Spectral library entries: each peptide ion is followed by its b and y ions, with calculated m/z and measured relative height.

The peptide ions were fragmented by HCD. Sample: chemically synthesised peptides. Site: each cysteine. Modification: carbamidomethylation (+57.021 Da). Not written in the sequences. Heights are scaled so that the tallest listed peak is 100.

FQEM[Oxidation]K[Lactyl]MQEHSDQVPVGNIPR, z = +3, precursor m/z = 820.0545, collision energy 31
-----
mass=175.1190, height=16.2 "y(1)"
mass=272.1717, height=16.4 "y(2)"
mass=276.1343, height=35.1 "b(2)"
mass=376.7243, height=9.1 "y(7)^2"
mass=385.2558, height=0.4 "y(3)"
mass=405.1768, height=14.2 "b(3)"
mass=499.2987, height=3.2 "y(4)"
mass=506.2173, height=1.0 "b(7)^2"
mass=552.2123, height=0.3 "b(4)"
mass=556.3202, height=18.0 "y(5)"
mass=570.7386, height=1.9 "b(8)^2"
mass=659.8467, height=5.9 "y(12)^2"
mass=724.3680, height=1.9 "y(13)^2"
mass=740.2976, height=4.3 "b(11)^2"
mass=752.3284, height=1.2 "b(5)"
mass=752.4413, height=100.0 "y(7)"
mass=804.3268, height=5.8 "b(12)^2"
mass=851.5098, height=6.7 "y(8)"
mass=853.8611, height=1.5 "b(13)^2"
mass=853.9176, height=3.0 "y(15)^2"
mass=883.3688, height=1.2 "b(6)"
mass=953.9756, height=8.4 "y(16)^2"
mass=979.5684, height=7.0 "y(9)"
mass=1011.4274, height=0.4 "b(7)"
mass=1027.4933, height=2.1 "y(17)^2"
mass=1092.0146, height=5.8 "y(18)^2"
mass=1094.5953, height=5.2 "y(10)"
mass=1140.4700, height=0.7 "b(8)"
mass=1142.5223, height=2.8 "b(19)^2"
mass=1181.6273, height=9.9 "y(11)"
mass=1318.6863, height=4.5 "y(12)"
mass=1447.7288, height=0.4 "y(13)"
mass=1706.7148, height=1.5 "b(13)"
-----

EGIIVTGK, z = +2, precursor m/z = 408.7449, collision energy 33
-----
mass=147.1128, height=27.3 "y(1)"
mass=187.0713, height=9.0 "b(2)"
mass=204.1343, height=51.7 "y(2)"
mass=259.1708, height=1.6 "y(5)^2"
mass=300.1554, height=2.9 "b(3)"
mass=305.1819, height=100.0 "y(3)"
mass=404.2504, height=69.8 "y(4)"
mass=517.3344, height=37.8 "y(5)"
mass=630.4185, height=3.9 "y(6)"
mass=687.4399, height=4.3 "y(7)"
-----

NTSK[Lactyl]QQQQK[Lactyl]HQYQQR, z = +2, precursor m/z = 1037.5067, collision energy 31
-----
mass=175.1190, height=61.1 "y(1)"
mass=216.0979, height=21.5 "b(2)"
mass=303.1299, height=3.7 "b(3)"
mass=303.1775, height=27.0 "y(2)"
mass=431.2361, height=61.9 "y(3)"
mass=503.2460, height=14.5 "b(4)"
mass=594.2994, height=71.0 "y(4)"
mass=631.3046, height=29.5 "b(5)"
mass=722.3580, height=100.0 "y(5)"
mass=759.3632, height=13.4 "b(6)"
mass=786.3873, height=17.8 "y(11)^2"
mass=859.4169, height=97.1 "y(6)"
mass=886.4454, height=23.2 "y(12)^2"
mass=887.4218, height=16.9 "b(7)"
mass=929.9614, height=42.5 "y(13)^2"
mass=980.4852, height=16.0 "y(14)^2"
mass=1015.4803, height=21.9 "b(8)"
mass=1059.5330, height=40.3 "y(7)"
mass=1187.5916, height=24.4 "y(8)"
mass=1215.5964, height=12.3 "b(9)"
mass=1315.6501, height=27.4 "y(9)"
mass=1352.6553, height=17.5 "b(10)"
mass=1443.7087, height=23.5 "y(10)"
mass=1480.7139, height=24.9 "b(11)"
mass=1571.7673, height=16.6 "y(11)"
mass=1643.7772, height=15.7 "b(12)"
mass=1771.8358, height=1.0 "b(13)"
mass=1771.8834, height=1.7 "y(12)"
mass=1899.8944, height=7.4 "b(14)"
-----

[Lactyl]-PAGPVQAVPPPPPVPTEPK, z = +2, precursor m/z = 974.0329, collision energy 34
-----
mass=147.1128, height=12.4 "y(1)"
mass=170.0812, height=7.6 "b(1)"
mass=241.1183, height=9.3 "b(2)"
mass=244.1656, height=17.8 "y(2)"
mass=298.1397, height=33.3 "b(3)"
mass=395.1925, height=35.1 "b(4)"
mass=481.2713, height=2.7 "y(9)^2"
mass=494.2609, height=44.8 "b(5)"
mass=571.3086, height=49.0 "y(5)"
mass=622.3195, height=15.6 "b(6)"
mass=693.3566, height=70.1 "b(7)"
mass=767.4298, height=15.5 "y(7)"
mass=864.4825, height=39.1 "y(8)"
mass=961.5353, height=100.0 "y(9)"
mass=1058.5880, height=50.3 "y(10)"
mass=1155.6409, height=80.7 "y(11)"
mass=1254.7092, height=5.0 "y(12)"
-----

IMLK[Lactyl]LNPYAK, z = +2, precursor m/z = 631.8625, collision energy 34
-----
mass=147.1128, height=11.4 "y(1)"
mass=218.1499, height=18.6 "y(2)"
mass=245.1318, height=59.8 "b(2)"
mass=358.2159, height=6.0 "b(3)"
mass=381.2133, height=8.2 "y(3)"
mass=453.2582, height=9.2 "y(7)^2"
mass=478.2660, height=100.0 "y(4)"
mass=509.8002, height=13.1 "y(8)^2"
mass=558.3320, height=7.1 "b(4)"
mass=575.3204, height=1.2 "y(9)^2"
mass=592.3090, height=42.2 "y(5)"
mass=705.3930, height=77.3 "y(6)"
mass=785.4590, height=2.4 "b(6)"
mass=905.5091, height=77.6 "y(7)"
mass=1018.5931, height=87.9 "y(8)"
mass=1149.6337, height=20.5 "y(9)"
-----

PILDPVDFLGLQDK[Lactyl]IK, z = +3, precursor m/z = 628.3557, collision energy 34
-----
mass=147.1128, height=15.4 "y(1)"
mass=211.1441, height=12.6 "b(2)"
mass=260.1969, height=7.3 "y(2)"
mass=324.2282, height=6.4 "b(3)"
mass=439.2551, height=49.5 "b(4)"
mass=460.3130, height=15.2 "y(3)"
mass=536.3079, height=12.8 "b(5)"
mass=575.3399, height=21.7 "y(4)"
mass=635.3763, height=7.0 "b(6)"
mass=703.3985, height=30.1 "y(5)"
mass=750.4033, height=58.0 "b(7)"
mass=816.4825, height=15.5 "y(6)"
mass=873.5040, height=100.0 "y(7)"
mass=893.5035, height=3.2 "y(15)^2"
mass=897.4716, height=36.2 "b(8)"
mass=986.5881, height=12.6 "y(8)"
mass=1067.5771, height=5.4 "b(10)"
mass=1248.6835, height=4.5 "y(10)"
-----

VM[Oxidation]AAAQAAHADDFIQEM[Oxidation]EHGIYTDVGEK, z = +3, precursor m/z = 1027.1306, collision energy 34
-----
mass=147.1128, height=36.1 "y(1)"
mass=247.1111, height=50.3 "b(2)"
mass=276.1554, height=12.5 "y(2)"
mass=318.1482, height=68.2 "b(3)"
mass=333.1768, height=80.6 "y(3)"
mass=389.1853, height=36.2 "b(4)"
mass=432.2453, height=100.0 "y(4)"
mass=460.2224, height=25.6 "b(5)"
mass=547.2722, height=24.8 "y(5)"
mass=559.7775, height=15.4 "y(10)^2"
mass=648.3199, height=29.3 "y(6)"
mass=659.3181, height=14.6 "b(7)"
mass=730.3552, height=10.2 "b(8)"
mass=811.3832, height=41.2 "y(7)"
mass=956.4433, height=13.2 "y(16)^2"
mass=981.4888, height=60.6 "y(9)"
mass=1118.5476, height=28.5 "y(10)"
mass=1246.5554, height=15.5 "y(22)^2"
mass=1247.5902, height=18.7 "y(11)"
-----

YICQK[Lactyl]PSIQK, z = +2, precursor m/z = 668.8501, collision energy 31
-----
mass=147.1128, height=26.2 "y(1)"
mass=275.1714, height=19.1 "y(2)"
mass=277.1547, height=21.2 "b(2)"
mass=388.2554, height=7.5 "y(3)"
mass=437.1853, height=1.1 "b(3)"
mass=450.7611, height=1.6 "y(7)^2"
mass=475.2875, height=14.7 "y(4)"
mass=572.3402, height=100.0 "y(5)"
mass=772.4564, height=22.4 "y(6)"
mass=900.5149, height=8.0 "y(7)"
mass=1062.5288, height=0.8 "b(8)"
mass=1190.5874, height=0.6 "b(9)"
-----

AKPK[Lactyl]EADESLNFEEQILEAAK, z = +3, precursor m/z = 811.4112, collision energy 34
-----
mass=147.1128, height=48.1 "y(1)"
mass=200.1394, height=42.5 "b(2)"
mass=218.1499, height=34.8 "y(2)"
mass=289.1870, height=60.0 "y(3)"
mass=406.7111, height=3.6 "b(7)^2"
mass=418.2296, height=69.7 "y(4)"
mass=497.3082, height=11.1 "b(4)"
mass=514.7484, height=6.5 "b(9)^2"
mass=531.3137, height=82.0 "y(5)"
mass=626.3508, height=16.4 "b(5)"
mass=628.3119, height=3.3 "b(11)^2"
mass=644.3978, height=52.1 "y(6)"
mass=697.3879, height=11.7 "b(6)"
mass=701.8461, height=6.7 "b(12)^2"
mass=772.4564, height=45.9 "y(7)"
mass=810.9094, height=7.9 "y(14)^2"
mass=812.4149, height=16.9 "b(7)"
mass=830.8887, height=6.7 "b(14)^2"
mass=901.4989, height=100.0 "y(8)"
mass=941.4575, height=28.5 "b(8)"
mass=1028.4895, height=72.1 "b(9)"
mass=1030.5415, height=85.7 "y(9)"
mass=1141.5735, height=33.9 "b(10)"
mass=1143.5604, height=8.7 "b(20)^2"
mass=1177.6100, height=50.6 "y(10)"
mass=1255.6165, height=41.0 "b(11)"
mass=1291.6528, height=39.6 "y(11)"
mass=1402.6849, height=6.0 "b(12)"
-----

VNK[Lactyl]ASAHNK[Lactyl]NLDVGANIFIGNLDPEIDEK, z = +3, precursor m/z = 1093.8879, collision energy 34
-----
mass=147.1128, height=8.1 "y(1)"
mass=214.1186, height=4.8 "b(2)"
mass=276.1554, height=11.8 "y(2)"
mass=391.1823, height=18.5 "y(3)"
mass=414.2347, height=17.4 "b(3)"
mass=485.2718, height=4.4 "b(4)"
mass=504.2664, height=14.3 "y(4)"
mass=547.7831, height=3.7 "b(9)^2"
mass=604.8046, height=6.1 "b(10)^2"
mass=633.3090, height=4.5 "y(5)"
mass=661.3466, height=5.3 "b(11)^2"
mass=718.8600, height=21.6 "b(12)^2"
mass=730.3618, height=100.0 "y(6)"
mass=768.3943, height=3.8 "b(13)^2"
mass=780.3999, height=6.2 "b(7)"
mass=796.9050, height=7.1 "b(14)^2"
mass=832.4235, height=4.6 "b(15)^2"
mass=845.3887, height=14.2 "y(7)"
mass=889.4450, height=3.8 "b(16)^2"
mass=894.4428, height=7.3 "b(8)"
mass=945.9871, height=7.5 "b(17)^2"
mass=958.4728, height=5.9 "y(8)"
mass=1072.5157, height=8.9 "y(9)"
mass=1129.5371, height=36.9 "y(10)"
mass=1208.6018, height=13.4 "b(10)"
mass=1242.6212, height=14.7 "y(11)"
mass=1321.6859, height=9.7 "b(11)"
mass=1389.6897, height=19.0 "y(12)"
mass=1436.7129, height=20.1 "b(12)"
mass=1535.7812, height=9.4 "b(13)"
mass=1663.8398, height=4.6 "b(15)"
-----

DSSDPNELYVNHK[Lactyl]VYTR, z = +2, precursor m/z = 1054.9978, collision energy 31
-----
mass=175.1190, height=13.4 "y(1)"
mass=203.0663, height=7.7 "b(2)"
mass=276.1666, height=7.9 "y(2)"
mass=290.0983, height=2.7 "b(3)"
mass=405.1252, height=5.6 "b(4)"
mass=439.2299, height=23.8 "y(3)"
mass=502.1780, height=1.8 "b(5)"
mass=538.2984, height=23.9 "y(4)"
mass=616.2209, height=2.7 "b(6)"
mass=626.3276, height=2.8 "y(9)^2"
mass=682.8697, height=4.1 "y(10)^2"
mass=738.4145, height=11.1 "y(5)"
mass=745.2635, height=14.6 "b(7)"
mass=747.3910, height=5.0 "y(11)^2"
mass=804.4125, height=2.2 "y(12)^2"
mass=852.9388, height=100.0 "y(13)^2"
mass=858.3476, height=14.1 "b(8)"
mass=875.4734, height=21.2 "y(6)"
mass=910.4523, height=9.7 "y(14)^2"
mass=953.9683, height=10.0 "y(15)^2"
mass=989.5163, height=37.5 "y(7)"
mass=997.4843, height=19.0 "y(16)^2"
mass=1021.4109, height=6.5 "b(9)"
mass=1088.5847, height=24.4 "y(8)"
mass=1120.4794, height=2.1 "b(10)"
mass=1251.6481, height=45.5 "y(9)"
mass=1364.7321, height=17.0 "y(10)"
mass=1371.5812, height=2.2 "b(12)"
mass=1493.7747, height=0.9 "y(11)"
mass=1571.6973, height=2.0 "b(13)"
mass=1607.8176, height=3.3 "y(12)"
mass=1670.7656, height=4.2 "b(14)"
mass=1704.8704, height=7.1 "y(13)"
-----

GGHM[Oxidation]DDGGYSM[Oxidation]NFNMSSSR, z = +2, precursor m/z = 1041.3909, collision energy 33
-----
mass=175.1190, height=24.9 "y(1)"
mass=252.1091, height=100.0 "b(3)"
mass=349.1830, height=16.7 "y(3)"
mass=399.1445, height=19.2 "b(4)"
mass=436.2150, height=19.3 "y(4)"
mass=629.1984, height=20.6 "b(6)"
mass=1683.6373, height=18.6 "y(15)"
-----

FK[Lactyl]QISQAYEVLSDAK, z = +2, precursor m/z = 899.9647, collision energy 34
-----
mass=147.1128, height=30.6 "y(1)"
mass=218.1499, height=24.8 "y(2)"
mass=333.1768, height=11.5 "y(3)"
mass=348.1918, height=100.0 "b(2)"
mass=420.2089, height=25.0 "y(4)"
mass=476.2504, height=60.7 "b(3)"
mass=533.2930, height=32.5 "y(5)"
mass=589.3344, height=6.7 "b(4)"
mass=632.3614, height=20.3 "y(6)"
mass=761.4039, height=8.2 "y(7)"
mass=791.3934, height=5.3 "b(13)^2"
mass=875.4622, height=4.7 "b(7)"
mass=924.4673, height=14.2 "y(8)"
mass=995.5044, height=16.9 "y(9)"
mass=1123.5630, height=7.0 "y(10)"
mass=1210.5950, height=28.2 "y(11)"
mass=1323.6791, height=10.1 "y(12)"
-----

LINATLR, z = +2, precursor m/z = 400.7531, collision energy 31
-----
mass=175.1190, height=34.4 "y(1)"
mass=227.1754, height=14.3 "b(2)"
mass=287.6690, height=0.5 "y(5)^2"
mass=288.2030, height=2.8 "y(2)"
mass=341.2183, height=2.6 "b(3)"
mass=344.2110, height=1.1 "y(6)^2"
mass=389.2507, height=6.2 "y(3)"
mass=412.2554, height=0.3 "b(4)"
mass=460.2878, height=10.5 "y(4)"
mass=574.3307, height=100.0 "y(5)"
mass=687.4148, height=10.1 "y(6)"
-----